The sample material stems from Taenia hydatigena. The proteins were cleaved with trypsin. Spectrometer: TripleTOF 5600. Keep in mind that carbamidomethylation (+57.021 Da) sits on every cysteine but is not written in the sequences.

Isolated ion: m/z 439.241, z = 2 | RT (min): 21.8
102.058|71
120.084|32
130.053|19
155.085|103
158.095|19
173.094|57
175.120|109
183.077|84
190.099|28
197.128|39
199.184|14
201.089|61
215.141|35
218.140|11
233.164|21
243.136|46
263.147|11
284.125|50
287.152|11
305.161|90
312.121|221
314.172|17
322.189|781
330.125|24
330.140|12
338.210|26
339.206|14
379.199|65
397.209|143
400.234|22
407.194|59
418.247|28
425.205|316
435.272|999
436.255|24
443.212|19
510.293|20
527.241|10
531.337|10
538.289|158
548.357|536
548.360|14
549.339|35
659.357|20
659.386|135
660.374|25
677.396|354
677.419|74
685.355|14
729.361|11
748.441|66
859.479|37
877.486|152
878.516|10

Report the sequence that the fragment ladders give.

The 2+ precursor at m/z 439.241 corresponds to a neutral mass of 876.467 Da.

y series, reading in from the C-terminus, initial value water plus a proton (19.018):
y1 175.120: +156.102 = R
y2 322.189: +147.069 = F
y3 435.272: +113.083 = L/I
y4 548.357: +113.085 = L/I
y5 677.396: +129.039 = E
y6 748.441: +71.045 = A
Subtracting the last y ion from MH+: 129.03 = E

In the b series, reading runs from the N-terminus and begins at a proton (1.007):
b2 201.089: +200.082 = a gap, perhaps A + E
b3 330.125: +129.036 = E
b4 443.212: +113.087 = L/I
Last b ion to whole peptide (MH+, less water): 416.25 = a gap of unknown composition

The assignment is EAELLFR, and calculation gives its mass as 876.471 Da. The ladders do not distinguish L from I.

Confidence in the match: 0.99
Matched peaks: {"120.084": "immonium F", "158.095": "y1-NH3", "173.094": "a2", "175.120": "y1", "183.077": "b2-H2O", "201.089": "b2", "215.141": "internal-EL-CO", "243.136": "internal-EL", "305.161": "y2-NH3", "312.121": "b3-H2O", "314.172": "internal-AEL", "322.189": "y2", "330.125": "b3", "339.206": "y5^2", "418.247": "y3-NH3", "425.205": "b4-H2O", "435.272": "y3", "443.212": "b4", "531.337": "y4-NH3", "538.289": "b5-H2O", "548.357": "y4", "659.386": "y5-H2O", "660.374": "y5-NH3", "677.396": "y5", "685.355": "b6-H2O", "748.441": "y6", "877.486": "precursor"}